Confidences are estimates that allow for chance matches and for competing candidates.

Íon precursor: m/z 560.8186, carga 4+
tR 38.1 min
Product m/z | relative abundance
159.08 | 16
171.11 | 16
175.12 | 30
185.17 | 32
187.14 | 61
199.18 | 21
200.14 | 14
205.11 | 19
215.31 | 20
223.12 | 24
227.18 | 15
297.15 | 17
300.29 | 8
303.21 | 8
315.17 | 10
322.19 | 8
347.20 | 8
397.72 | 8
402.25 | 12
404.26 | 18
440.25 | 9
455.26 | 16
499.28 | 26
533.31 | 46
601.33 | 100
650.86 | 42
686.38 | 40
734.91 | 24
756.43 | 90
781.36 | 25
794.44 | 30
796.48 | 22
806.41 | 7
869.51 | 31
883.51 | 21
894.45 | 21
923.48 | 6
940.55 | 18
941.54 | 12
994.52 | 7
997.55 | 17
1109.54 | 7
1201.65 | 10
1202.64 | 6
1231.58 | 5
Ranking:
- STIKPATGIAVGFNSGHVVTKR	0.90
PTMs: none | Explained intensity: 51% | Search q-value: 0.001 | Protein: 60S ribosomal protein L36 (PF3D7_1109900, Q8I713) | Measured neutral mass: 2239.245 Da
Fragment assignments: int. TG at 159.08 | int. GI at 171.11 | y1 at 175.12 | y2 at 303.21 | y3 at 404.26 | int. PATGI at 440.25 | y9 2+ at 499.28 | y11 2+ at 601.33 | y12 2+ at 650.86 | y13 2+ at 686.38 | b8 at 756.43 | y7 at 796.48 | b9 at 869.51 | y8 at 883.51 | b10 at 940.55 | y9 at 997.55 | y11 at 1201.65

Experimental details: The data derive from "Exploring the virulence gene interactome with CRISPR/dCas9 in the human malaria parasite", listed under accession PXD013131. Taxon: Plasmodium falciparum 3D7. Conditions of this sample: strain: 3D7. Proteolysis was carried out with trypsin. Recorded with HCD fragmentation (instrument: Q Exactive HF-X).